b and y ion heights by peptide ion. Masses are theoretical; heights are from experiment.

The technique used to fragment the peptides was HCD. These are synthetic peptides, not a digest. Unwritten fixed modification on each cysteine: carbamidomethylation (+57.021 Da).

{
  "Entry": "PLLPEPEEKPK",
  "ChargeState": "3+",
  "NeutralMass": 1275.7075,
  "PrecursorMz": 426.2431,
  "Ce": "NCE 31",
  "moz": [147.113,211.144,244.166,324.228,364.203,372.261,421.281,477.251,501.303,517.282,533.793,550.324,590.335,630.346,727.398,856.441,953.494],
  "height": [84,100,34,75,88,5,52,17,25,1,2,40,1,33,68,1,4],
  "ann": ["y1","b2","y2","b3","y6 2+","y3","b4","y8 2+","y4","b9 2+","y9 2+","b5","y10 2+","y5","y6","y7","y8"]
}

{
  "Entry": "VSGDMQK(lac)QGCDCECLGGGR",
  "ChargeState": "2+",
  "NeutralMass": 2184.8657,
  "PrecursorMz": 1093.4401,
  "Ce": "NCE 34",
  "moz": [175.119,187.108,232.140,289.162,346.183,359.156,459.267,490.197,618.255,818.371,1023.398],
  "height": [35,15,21,24,100,36,25,7,9,8,35],
  "ann": ["y1","b2","y2","y3","y4","b4","y5","b5","b6","b7","y9"]
}

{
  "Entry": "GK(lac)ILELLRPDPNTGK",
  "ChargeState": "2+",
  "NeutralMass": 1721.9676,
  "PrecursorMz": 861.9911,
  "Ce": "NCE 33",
  "moz": [147.113,204.134,258.145,305.182,371.229,419.225,484.313,516.278,613.356,620.338,676.880,726.440,728.357,733.422,839.524,884.458,995.625,997.543,1110.627,1207.704,1239.669,1352.753,1418.800,1465.837,1519.848,1576.869],
  "height": [9,16,92,18,43,6,6,87,8,2,8,5,13,10,2,17,26,20,23,100,36,45,8,18,2,3],
  "ann": ["y1","y2","b2","y3","b3","y4","b4","y5","b5","y11 2+","y12 2+","b6","y7","y13 2+","b7","y8","b8","y9","y10","b10","y11","y12","b12","y13","b13","b14"]
}

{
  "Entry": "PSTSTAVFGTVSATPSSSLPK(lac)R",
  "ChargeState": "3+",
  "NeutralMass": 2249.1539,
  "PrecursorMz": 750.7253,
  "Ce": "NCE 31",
  "moz": [175.119,185.092,236.648,286.140,373.172,375.235,423.738,472.288,522.788,545.257,558.306,585.372,644.325,672.404,701.880,730.391,759.436,791.393,846.468,848.415,943.521,949.463,1038.528,1044.568,1048.531,1115.605,1135.563,1202.638,1206.600,1301.706,1307.648,1491.733],
  "height": [32,16,5,7,5,1,2,80,1,23,1,9,24,11,13,2,20,11,29,6,100,16,1,14,7,14,3,7,3,1,2,1],
  "ann": ["y1","b2","y3 2+","b3","b4","y2","y7 2+","y3","y9 2+","b6","y10 2+","y4","b7","y5","y13 2+","y14 2+","y6","b8","y7","b9","y8","b10","b21 2+","y9","b11","y10","b12","y11","b13","y12","b14","b16"]
}

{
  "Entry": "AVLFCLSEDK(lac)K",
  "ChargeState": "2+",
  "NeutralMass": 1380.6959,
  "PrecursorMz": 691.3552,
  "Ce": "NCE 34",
  "moz": [147.113,171.113,284.197,347.229,431.265,462.256,591.296,591.298,678.330,791.415],
  "height": [10,100,52,86,5,33,2,24,98,76],
  "ann": ["y1","b2","b3","y2","b4","y3","b5","y4","y5","y6"]
}

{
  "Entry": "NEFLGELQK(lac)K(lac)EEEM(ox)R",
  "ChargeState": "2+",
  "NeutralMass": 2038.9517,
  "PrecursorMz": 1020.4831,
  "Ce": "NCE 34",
  "moz": [175.119,244.093,322.154,391.161,451.197,504.245,580.240,690.309,709.282,803.393,909.398,1109.514,1237.573,1350.657,1479.700,1536.721,1649.805],
  "height": [41,75,13,100,13,7,14,7,25,6,26,21,16,23,11,41,8],
  "ann": ["y1","b2","y2","b3","y3","b4","y4","b6","y5","b7","y6","y7","y8","y9","y10","y11","y12"]
}

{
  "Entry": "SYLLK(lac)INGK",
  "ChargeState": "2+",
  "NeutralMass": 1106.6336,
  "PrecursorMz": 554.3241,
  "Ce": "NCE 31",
  "moz": [147.113,204.134,216.134,251.103,316.192,318.177,364.187,372.734,431.261,477.271,631.377,677.387,744.461,857.545,904.514,1020.609],
  "height": [49,45,2,100,2,28,41,15,45,21,94,4,69,72,1,2],
  "ann": ["y1","y2","y4 2+","b2","y5 2+","y3","b3","y6 2+","y4","b4","y5","b5","y6","y7","b7","y8"]
}

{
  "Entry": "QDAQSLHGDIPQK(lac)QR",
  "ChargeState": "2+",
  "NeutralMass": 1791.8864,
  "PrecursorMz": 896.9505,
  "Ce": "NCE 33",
  "moz": [175.119,244.093,303.178,315.130,443.188,503.294,575.802,632.344,675.860,728.405,775.408,780.363,837.385,841.489,952.412,956.516,1013.537,1065.496,1150.596,1263.680,1350.712],
  "height": [42,12,6,26,5,5,32,4,6,100,11,7,5,75,16,17,91,10,92,14,26],
  "ann": ["y1","b2","y2","b3","b4","y3","y9 2+","y10 2+","y11 2+","y5","y13 2+","b7","b8","y6","b9","y7","y8","b10","y9","y10","y11"]
}

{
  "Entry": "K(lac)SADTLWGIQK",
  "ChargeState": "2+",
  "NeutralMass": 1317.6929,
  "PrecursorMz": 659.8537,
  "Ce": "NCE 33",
  "moz": [147.113,275.171,288.155,359.193,388.255,445.277,474.219,575.267,631.356,688.351,744.440,845.488,874.430,931.452,960.515,1031.552,1118.584],
  "height": [20,41,51,36,18,99,19,5,81,9,31,43,5,9,52,100,96],
  "ann": ["y1","y2","b2","b3","y3","y4","b4","b5","y5","b6","y6","y7","b7","b8","y8","y9","y10"]
}

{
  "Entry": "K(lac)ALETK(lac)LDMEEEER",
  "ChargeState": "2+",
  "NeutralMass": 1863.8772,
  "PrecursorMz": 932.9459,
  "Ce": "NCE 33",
  "moz": [175.119,272.160,304.162,385.245,433.204,514.287,562.247,691.289,822.330,937.357,1050.441,1250.557,1351.605,1480.647,1593.731,1664.768],
  "height": [44,97,35,100,13,18,17,18,53,86,95,45,93,67,65,17],
  "ann": ["y1","b2","y2","b3","y3","b4","y4","y5","y6","y7","y8","y9","y10","y11","y12","y13"]
}

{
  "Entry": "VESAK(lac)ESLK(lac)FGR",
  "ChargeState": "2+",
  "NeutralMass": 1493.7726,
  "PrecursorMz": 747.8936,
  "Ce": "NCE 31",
  "moz": [175.119,229.118,232.140,316.150,379.209,387.187,554.803,579.325,587.304,590.322,632.327,692.409,698.359,779.441,908.484,916.462,1108.600,1116.578,1179.637,1266.669,1395.711],
  "height": [40,61,45,41,46,11,21,42,9,1,4,25,4,71,100,1,49,1,33,55,2],
  "ann": ["y1","b2","y2","b3","y3","b4","y8 2+","y4","b5","y9 2+","b10 2+","y5","y11 2+","y6","y7","b8","y8","b9","y9","y10","y11"]
}